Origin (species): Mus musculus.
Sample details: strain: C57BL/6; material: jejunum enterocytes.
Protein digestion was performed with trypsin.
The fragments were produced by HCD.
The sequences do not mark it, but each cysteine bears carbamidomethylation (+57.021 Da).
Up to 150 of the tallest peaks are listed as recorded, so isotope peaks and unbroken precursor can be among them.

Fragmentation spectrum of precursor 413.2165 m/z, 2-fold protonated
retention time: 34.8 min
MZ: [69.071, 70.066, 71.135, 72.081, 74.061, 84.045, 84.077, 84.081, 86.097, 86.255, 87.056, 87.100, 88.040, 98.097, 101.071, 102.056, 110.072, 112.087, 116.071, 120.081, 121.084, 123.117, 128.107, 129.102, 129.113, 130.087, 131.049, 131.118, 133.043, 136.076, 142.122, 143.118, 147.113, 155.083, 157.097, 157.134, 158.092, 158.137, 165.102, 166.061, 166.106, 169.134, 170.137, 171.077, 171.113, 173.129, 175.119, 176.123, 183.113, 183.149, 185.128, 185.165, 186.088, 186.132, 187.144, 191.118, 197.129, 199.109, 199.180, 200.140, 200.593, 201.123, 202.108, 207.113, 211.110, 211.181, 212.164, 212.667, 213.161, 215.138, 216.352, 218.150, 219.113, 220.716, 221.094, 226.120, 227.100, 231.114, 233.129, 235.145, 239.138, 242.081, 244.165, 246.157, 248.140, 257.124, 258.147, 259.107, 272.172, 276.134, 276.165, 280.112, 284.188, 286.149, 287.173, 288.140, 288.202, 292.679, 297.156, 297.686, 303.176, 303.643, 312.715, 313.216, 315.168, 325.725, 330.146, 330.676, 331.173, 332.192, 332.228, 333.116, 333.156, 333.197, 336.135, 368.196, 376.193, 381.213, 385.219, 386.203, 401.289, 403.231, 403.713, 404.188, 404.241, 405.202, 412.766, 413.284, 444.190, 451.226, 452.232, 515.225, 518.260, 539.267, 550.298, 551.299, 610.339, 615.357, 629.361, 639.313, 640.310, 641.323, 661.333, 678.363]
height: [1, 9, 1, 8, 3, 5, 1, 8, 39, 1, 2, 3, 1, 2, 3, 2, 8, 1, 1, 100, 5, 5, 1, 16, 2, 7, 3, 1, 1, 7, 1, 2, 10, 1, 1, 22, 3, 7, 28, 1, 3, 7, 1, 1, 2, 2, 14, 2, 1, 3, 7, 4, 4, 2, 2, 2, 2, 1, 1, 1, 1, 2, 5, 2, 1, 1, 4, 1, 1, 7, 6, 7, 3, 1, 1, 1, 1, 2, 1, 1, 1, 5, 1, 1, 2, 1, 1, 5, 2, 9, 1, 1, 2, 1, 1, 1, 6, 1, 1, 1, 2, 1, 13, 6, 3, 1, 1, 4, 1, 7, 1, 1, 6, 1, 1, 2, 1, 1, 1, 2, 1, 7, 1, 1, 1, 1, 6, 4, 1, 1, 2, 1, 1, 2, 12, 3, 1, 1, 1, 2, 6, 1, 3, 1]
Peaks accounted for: 120.081 [Imm-F] | 129.102 [y1-H2O] | 550.298 [y5] | 147.113 [y1] | 276.134 [b2] | 84.081 [Imm-K-NH3] | 218.150 [y2] | 130.087 [y1-NH3] | 403.231 [y4] | 332.192 [y3] | 333.156 [int. FAN] | 121.084 [Imm-F isotope] | 84.045 [Imm-Q-NH3] | 259.107 [b2-NH3] | 661.333 [y6-NH3] | 315.168 [y3-NH3] | 101.071 [Imm-Q] | 551.299 [y5 isotope] | 87.056 [Imm-N] | 201.123 [y2-NH3] | 386.203 [y4-NH3] | 248.140 [a2] | 257.124 [int. ANA] | 200.140 [y2-H2O] | 678.363 [y6] | 385.219 [y4-H2O]
Peptide matches: {"FQFANAK": "confident, 99%"}
Chemical formula: C39H56N10O10
Calculated monoisotopic mass: 824.4181 Da
Precursor mass error: +0.4 ppm
Bond coverage: 6 of 6
Protein match: Glutamyl aminopeptidase (Enpep, P16406)
Position in protein: 501-507
Order not shown by the fragments: none